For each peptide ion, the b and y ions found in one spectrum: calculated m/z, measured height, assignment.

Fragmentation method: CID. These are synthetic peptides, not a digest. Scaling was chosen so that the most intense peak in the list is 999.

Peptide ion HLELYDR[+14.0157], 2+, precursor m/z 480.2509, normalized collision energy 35
189.135	150	y1
251.150	519	b2
304.162	30	y2
380.193	60	b3
467.225	90	y3
493.277	50	b4
580.309	230	y4
656.340	20	b5
709.352	999	y5
771.367	220	b6
822.436	330	y6

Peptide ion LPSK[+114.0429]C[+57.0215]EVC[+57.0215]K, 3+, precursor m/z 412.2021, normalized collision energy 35
147.113	10	y1
211.144	30	b2
270.661	20	b4^2
298.176	10	b3
307.143	30	y2
348.146	30	y5^2
350.676	60	b5^2
406.212	180	y3
464.731	20	b7^2
469.215	10	y6^2
512.731	110	y7^2
535.254	70	y4
540.314	10	b4
544.747	20	b8^2
561.258	999	y8^2
695.285	20	y5

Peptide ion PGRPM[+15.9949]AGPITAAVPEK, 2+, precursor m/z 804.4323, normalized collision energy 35
276.155	10	y2
311.183	20	b3
373.208	460	y3
447.237	20	b9^2
472.277	40	y4
497.761	40	b10^2
533.279	70	b11^2
543.314	30	y5
555.271	20	b5
568.798	200	b12^2
614.351	20	y6
618.332	80	b13^2
626.308	20	b6
683.329	30	b7
715.398	30	y7
727.395	20	y14^2
731.380	50	b15^2
755.906	30	y15^2
893.466	50	b9
925.535	20	y9
994.514	20	b10
1065.551	40	b11
1136.588	90	b12
1235.656	999	b13
1297.682	40	y13
1461.752	20	b15

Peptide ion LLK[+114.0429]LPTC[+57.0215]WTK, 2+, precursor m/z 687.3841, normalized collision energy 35
227.175	20	b2
248.160	10	y2
390.753	20	b6^2
434.240	40	y3
453.231	10	y7^2
469.313	639	b3
470.768	80	b7^2
563.807	20	b8^2
574.300	969	y8^2
582.397	549	b4
594.270	70	y4
614.331	40	b9^2
630.842	340	y9^2
679.450	200	b5
695.318	30	y5
780.498	20	b6
792.371	999	y6
905.455	739	y7
940.528	10	b7
1126.608	30	b8
1147.593	90	y8
1227.655	30	b9

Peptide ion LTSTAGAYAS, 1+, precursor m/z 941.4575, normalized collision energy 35
468.209	43	y5
474.256	57	b5
531.277	43	b6
539.246	100	y6
602.314	257	b7
640.294	86	y7
727.326	171	y8
765.378	685	b8
828.373	14	y9
836.415	999	b9

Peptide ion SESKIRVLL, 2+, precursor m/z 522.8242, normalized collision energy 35
216.608	70	b4^2
217.082	140	b2
245.186	40	y2
250.681	40	y4^2
304.114	30	b3
351.201	60	b6^2
371.271	50	y6^2
400.735	100	b7^2
414.787	999	y7^2
432.209	20	b4
457.277	380	b8^2
479.308	30	y8^2
500.355	280	y4
545.293	60	b5
613.440	460	y5
701.394	40	b6
741.535	100	y6
800.462	70	b7
828.567	240	y7
913.547	70	b8

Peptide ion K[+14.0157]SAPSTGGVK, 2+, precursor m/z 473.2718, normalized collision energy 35
147.113	210	y1
230.150	170	b2
243.140	50	b5^2
246.181	100	y2
301.187	160	b3
303.203	200	y3
323.182	200	y7^2
350.685	150	b8^2
358.701	500	y8^2
360.224	949	y4
398.240	60	b4
400.219	100	b9^2
402.217	80	y9^2
461.272	849	y5
485.272	80	b5
586.320	30	b6
643.341	140	b7
645.357	470	y7
700.362	230	b8
716.394	709	y8
799.431	999	b9
803.426	799	y9

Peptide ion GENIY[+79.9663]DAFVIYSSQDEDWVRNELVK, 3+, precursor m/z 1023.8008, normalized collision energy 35
301.114	60	b3
414.198	40	b4
522.303	70	y8^2
579.817	30	y9^2
644.338	60	y10^2
657.228	60	b5
701.852	20	y11^2
758.452	50	y6
765.881	70	y12^2
772.255	30	b6
809.397	140	y13^2
843.292	100	b7
852.913	280	y14^2
857.520	40	y7
934.445	370	y15^2
990.360	569	b8
1040.521	659	y17^2
1043.600	60	y8
1089.429	80	b9
1114.055	549	y18^2
1149.574	230	y19^2
1158.627	40	y9
1202.513	140	b10
1207.087	420	y20^2
1234.526	30	b20^2
1287.669	20	y10
1328.602	999	y21^2
1365.576	20	b11
1385.144	330	y22^2
1412.611	30	b23^2
1442.166	20	y23^2
1782.726	10	b15

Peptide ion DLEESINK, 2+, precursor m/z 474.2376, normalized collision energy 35
147.113	10	y1
229.118	360	b2
261.156	60	y2
358.161	140	b3
360.182	40	y6^2
374.240	40	y3
416.724	20	y7^2
461.272	140	y4
487.203	50	b4
574.235	30	b5
590.314	400	y5
687.320	30	b6
719.357	999	y6
801.362	40	b7

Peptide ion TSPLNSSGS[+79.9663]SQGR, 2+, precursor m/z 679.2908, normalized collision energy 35
232.140	20	y2
360.199	10	y3
399.224	10	b4
447.231	30	y4
513.267	10	b5
536.725	240	y10^2
585.251	999	y11^2
614.229	20	y5
628.767	40	y12^2
671.251	270	y6
845.315	20	y8
911.351	10	b9
959.358	30	y9
1169.495	10	y11

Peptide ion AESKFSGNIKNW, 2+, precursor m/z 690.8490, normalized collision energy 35
201.087	10	b2
205.097	20	y1
288.119	10	b3
319.140	230	y2
416.214	40	b4
447.235	210	y3
467.735	20	b9^2
531.783	60	b10^2
547.293	90	y9^2
560.319	90	y4
563.282	170	b5
588.804	869	b11^2
590.809	999	y10^2
650.314	110	b6
655.330	80	y11^2
674.362	70	y5
707.336	20	b7
731.383	120	y6
818.416	220	y7
821.379	60	b8
934.463	360	b9
965.484	320	y8
1062.558	460	b10
1093.579	20	y9
1176.601	20	b11
1180.611	50	y10

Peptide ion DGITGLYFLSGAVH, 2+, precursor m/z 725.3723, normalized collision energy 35
255.145	40	y2
286.140	40	b3
326.182	50	y3
365.698	20	y7^2
383.204	330	y4
387.187	90	b4
444.209	90	b5
447.229	20	y8^2
470.236	430	y5
503.771	20	y9^2
532.282	20	y10^2
557.293	300	b6
582.806	100	y11^2
583.320	360	y6
639.348	70	y12^2
667.859	130	y13^2
730.388	170	y7
867.425	200	b8
893.452	999	y8
980.509	330	b9
1006.536	170	y9
1063.557	430	y10
1067.541	320	b10
1124.562	40	b11
1164.605	320	y11
1195.599	30	b12
1277.689	20	y12
1294.668	120	b13

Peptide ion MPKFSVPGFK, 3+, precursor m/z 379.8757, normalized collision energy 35
147.113	20	y1
224.631	819	y4^2
274.166	10	y5^2
294.181	20	y2
317.682	10	y6^2
345.686	619	b6^2
351.203	90	y3
357.195	10	b3
448.255	999	y4
455.263	40	y8^2
496.257	20	b9^2
504.264	989	b4
591.296	30	b5
690.364	260	b6
781.424	20	y7